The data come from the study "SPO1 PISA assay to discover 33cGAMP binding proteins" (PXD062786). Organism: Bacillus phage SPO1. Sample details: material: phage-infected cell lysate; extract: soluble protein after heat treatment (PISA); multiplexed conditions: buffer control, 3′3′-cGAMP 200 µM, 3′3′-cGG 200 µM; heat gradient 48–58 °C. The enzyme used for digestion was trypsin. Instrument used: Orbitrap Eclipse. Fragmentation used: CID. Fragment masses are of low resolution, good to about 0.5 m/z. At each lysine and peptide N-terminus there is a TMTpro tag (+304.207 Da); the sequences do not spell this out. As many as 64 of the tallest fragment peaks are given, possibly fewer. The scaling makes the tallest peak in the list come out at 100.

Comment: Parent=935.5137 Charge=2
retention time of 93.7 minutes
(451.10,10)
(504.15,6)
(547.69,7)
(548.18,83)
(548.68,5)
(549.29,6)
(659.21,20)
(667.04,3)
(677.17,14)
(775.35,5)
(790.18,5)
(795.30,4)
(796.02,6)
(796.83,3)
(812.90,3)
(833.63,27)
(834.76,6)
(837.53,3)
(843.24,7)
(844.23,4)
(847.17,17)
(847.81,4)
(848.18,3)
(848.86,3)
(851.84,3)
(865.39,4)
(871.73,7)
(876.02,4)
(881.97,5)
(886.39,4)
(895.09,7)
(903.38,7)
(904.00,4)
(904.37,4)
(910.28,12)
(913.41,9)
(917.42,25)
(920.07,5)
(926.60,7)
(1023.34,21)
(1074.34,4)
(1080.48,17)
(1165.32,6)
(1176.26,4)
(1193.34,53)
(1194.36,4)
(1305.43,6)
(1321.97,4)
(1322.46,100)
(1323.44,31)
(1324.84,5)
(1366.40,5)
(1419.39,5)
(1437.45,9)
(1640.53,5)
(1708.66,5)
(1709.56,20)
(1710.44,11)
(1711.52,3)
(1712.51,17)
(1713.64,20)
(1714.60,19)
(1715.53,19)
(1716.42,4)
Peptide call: QAM[Dioxidation]ENLGIEPK
P(correct): 90%
Theoretical neutral mass: 1869.0163 Da; Neutral mass: 1869.013 Da; Order not shown by the fragments: none
Identified fragments:
ion	m/z
y1	451.10
b2	504.15
y2	548.18
y3-18	659.21
b3	667.04
y3	677.17
y4	790.18
b4	796.02
b4 isotope	796.83
y5	847.17
b5	910.28
b6	1023.34
y7	1074.34
b7	1080.48
b8-17	1176.26
b8	1193.34
b8 isotope	1194.36
b9-17	1305.43
b9	1322.46
b9 isotope	1323.44
y9	1366.40
y10	1437.45